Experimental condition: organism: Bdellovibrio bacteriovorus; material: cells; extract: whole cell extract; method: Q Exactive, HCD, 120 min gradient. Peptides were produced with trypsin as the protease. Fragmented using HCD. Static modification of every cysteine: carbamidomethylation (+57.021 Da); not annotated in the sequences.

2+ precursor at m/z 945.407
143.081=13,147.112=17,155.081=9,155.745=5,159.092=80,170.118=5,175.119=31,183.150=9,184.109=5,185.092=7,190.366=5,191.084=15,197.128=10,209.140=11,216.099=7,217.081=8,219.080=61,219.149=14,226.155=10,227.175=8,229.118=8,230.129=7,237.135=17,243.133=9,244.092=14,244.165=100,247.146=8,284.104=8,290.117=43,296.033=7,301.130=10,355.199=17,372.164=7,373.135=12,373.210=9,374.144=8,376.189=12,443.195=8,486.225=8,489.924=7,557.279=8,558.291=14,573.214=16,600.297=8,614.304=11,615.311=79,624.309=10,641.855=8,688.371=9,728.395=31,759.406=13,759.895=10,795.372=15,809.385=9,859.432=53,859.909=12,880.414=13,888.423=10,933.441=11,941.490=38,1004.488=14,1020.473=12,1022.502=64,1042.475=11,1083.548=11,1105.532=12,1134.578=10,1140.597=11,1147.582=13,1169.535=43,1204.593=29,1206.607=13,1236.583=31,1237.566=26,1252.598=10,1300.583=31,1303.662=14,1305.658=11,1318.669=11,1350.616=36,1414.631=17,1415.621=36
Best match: SMAWNMM[Oxidation]YMLGGGAEPK
Reliability: 98%
Calculated mass: 1888.7980 Da | Intensity explained: 54% | Protein match: Citrate synthase (B9G79_15575, A0A1Z3NBN3) | Protein positions: 158-174 | Species: Bdellovibrio bacteriovorus
Marked peaks:
147.112: y1
244.165: y2
373.210: y3
558.291: y6
615.311: y7
728.395: y8
859.432: y9
1022.502: y10
1169.535: y11
1300.583: y12
1414.631: y13
219.080: b2
290.117: b3
226.155: y2-H2O
355.199: y3-H2O
1004.488: y10-H2O
1105.532: y11-CH4SO
1236.583: y12-CH4SO
1350.616: y13-CH4SO
573.214: b5-NH3
191.084: a2
301.130: internal WN
372.164: internal AWN
159.092: imm. W